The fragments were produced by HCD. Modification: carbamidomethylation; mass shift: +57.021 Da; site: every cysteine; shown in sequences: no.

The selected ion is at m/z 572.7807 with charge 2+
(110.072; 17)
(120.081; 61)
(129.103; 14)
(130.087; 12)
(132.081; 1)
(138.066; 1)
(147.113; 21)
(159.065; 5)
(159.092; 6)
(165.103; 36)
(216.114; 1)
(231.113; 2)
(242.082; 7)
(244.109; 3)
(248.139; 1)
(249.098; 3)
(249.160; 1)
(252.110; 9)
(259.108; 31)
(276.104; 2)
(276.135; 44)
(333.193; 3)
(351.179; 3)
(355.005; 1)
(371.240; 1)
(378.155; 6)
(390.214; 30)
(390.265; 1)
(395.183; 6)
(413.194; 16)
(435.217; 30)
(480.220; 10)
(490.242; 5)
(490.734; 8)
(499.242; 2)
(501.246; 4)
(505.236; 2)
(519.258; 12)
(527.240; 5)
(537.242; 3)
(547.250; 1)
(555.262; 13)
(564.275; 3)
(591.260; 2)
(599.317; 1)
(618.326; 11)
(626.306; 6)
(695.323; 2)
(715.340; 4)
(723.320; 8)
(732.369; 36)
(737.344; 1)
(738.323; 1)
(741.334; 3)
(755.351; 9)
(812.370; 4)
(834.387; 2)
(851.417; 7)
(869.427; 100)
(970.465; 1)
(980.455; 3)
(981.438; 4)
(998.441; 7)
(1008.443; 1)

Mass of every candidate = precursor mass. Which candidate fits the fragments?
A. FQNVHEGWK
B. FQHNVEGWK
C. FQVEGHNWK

Choose B, FQHNVEGWK. Matched b and y ions: 12 for A, 16 for B and 8 for C.

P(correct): 99%
Peak annotations: 869.427 is y7; 120.081 is imm. F; 276.135 is b2; 732.369 is y6; 259.108 is b2-NH3; 435.217 is y7++; 390.214 is y3; 147.113 is y1; 110.072 is imm. H; 413.194 is b3; 129.103 is y1-H2O; 130.087 is y1-NH3; 519.258 is y4; 618.326 is y5; 480.220 is int(HNVE); 755.351 is b6; 252.110 is int(HN); 490.734 is y8-NH3++; 998.441 is b8; 851.417 is y7-H2O; 159.092 is imm. W; 395.183 is b3-H2O; 626.306 is b5; 527.240 is b4; 490.242 is y8-H2O++; 812.370 is b7; 501.246 is y4-H2O; 715.340 is y6-NH3; 333.193 is y2; 351.179 is int(HNV); 244.109 is int(GW); 499.242 is y8++; 248.139 is a2; 737.344 is b6-H2O; 216.114 is int(GW-CO); 738.323 is b6-NH3